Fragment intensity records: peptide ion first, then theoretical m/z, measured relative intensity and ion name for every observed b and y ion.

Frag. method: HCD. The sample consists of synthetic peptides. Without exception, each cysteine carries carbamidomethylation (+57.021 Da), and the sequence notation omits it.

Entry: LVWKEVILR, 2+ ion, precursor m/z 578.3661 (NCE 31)
175.119   114 <y1>
213.160   200 <b2>
288.203   43 <y2>
379.250   114 <y6²⁺>
399.239   43 <b3>
401.287   86 <y3>
472.290   899 <y7²⁺>
500.355   257 <y4>
521.824   214 <y8²⁺>
629.398   999 <y5>
656.377   57 <b5>
755.445   29 <b6>
757.493   728 <y6>
868.529   29 <b7>
943.572   999 <y7>
1042.641   29 <y8>

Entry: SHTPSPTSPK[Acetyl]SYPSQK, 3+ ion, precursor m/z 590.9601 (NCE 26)
147.113   20 <y1>
225.098   80 <b2>
304.145   10 <b6²⁺>
326.146   80 <b3>
354.669   20 <b7²⁺>
362.203   10 <y3>
398.185   20 <b8²⁺>
459.256   120 <y4>
488.759   999 <y8²⁺>
510.231   70 <b5>
531.764   20 <b10²⁺>
532.275   160 <y9²⁺>
575.280   20 <b11²⁺>
622.320   60 <y5>
631.325   20 <y11²⁺>
708.331   60 <b7>
709.352   180 <y6>
723.367   20 <y13²⁺>
773.891   20 <y14²⁺>
795.363   140 <b8>
879.457   50 <y7>
976.510   240 <y8>
1063.542   40 <y9>

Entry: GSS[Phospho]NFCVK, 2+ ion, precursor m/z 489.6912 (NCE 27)
145.061   400 <b2>
147.113   889 <y1>
246.181   390 <y2>
312.059   70 <b3>
406.212   799 <y3>
461.180   60 <y7²⁺>
553.280   999 <y4>
573.170   30 <b5>
667.323   669 <y5>
834.322   450 <y6>

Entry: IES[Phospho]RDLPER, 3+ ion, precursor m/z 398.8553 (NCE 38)
175.119   999 <y1>
201.111   40 <y3²⁺>
243.134   30 <b2>
304.162   140 <y2>
393.217   60 <y6²⁺>
401.214   639 <y3>
514.298   330 <y4>
629.325   150 <y5>

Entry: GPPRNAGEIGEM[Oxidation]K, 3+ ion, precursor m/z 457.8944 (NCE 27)
147.113   10 <y1>
155.081   110 <b2>
294.148   60 <y2>
297.152   60 <y5²⁺>
325.672   30 <b7²⁺>
390.193   70 <b8²⁺>
423.191   10 <y3>
446.735   10 <b9²⁺>
480.212   250 <y4>
522.278   20 <b5>
560.774   20 <y10²⁺>
593.296   140 <y5>
609.301   999 <y11²⁺>
650.337   40 <b7>
722.339   30 <y6>
779.379   210 <b8>

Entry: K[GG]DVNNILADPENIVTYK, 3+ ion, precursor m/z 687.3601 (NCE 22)
147.113   30 <y1>
310.176   40 <y2>
343.167   60 <b5²⁺>
399.709   310 <b6²⁺>
411.224   80 <y3>
433.735   20 <y7²⁺>
456.251   220 <b7²⁺>
457.241   60 <b3>
482.261   500 <y8²⁺>
491.769   60 <b8²⁺>
510.292   50 <y4>
539.774   110 <y9²⁺>
549.283   70 <b9²⁺>
571.283   30 <b4>
575.293   20 <y10²⁺>
597.809   10 <b10²⁺>
631.835   80 <y11²⁺>
685.326   490 <b5>
688.377   999 <y12²⁺>
719.352   10 <b12²⁺>
737.419   40 <y6>
775.894   30 <b13²⁺>
798.410   509 <b6>
866.462   40 <y7>
911.495   100 <b7>
963.515   480 <y8>
982.532   50 <b8>
1078.542   250 <y9>
1097.559   90 <b9>
1149.579   360 <y10>
1262.663   140 <y11>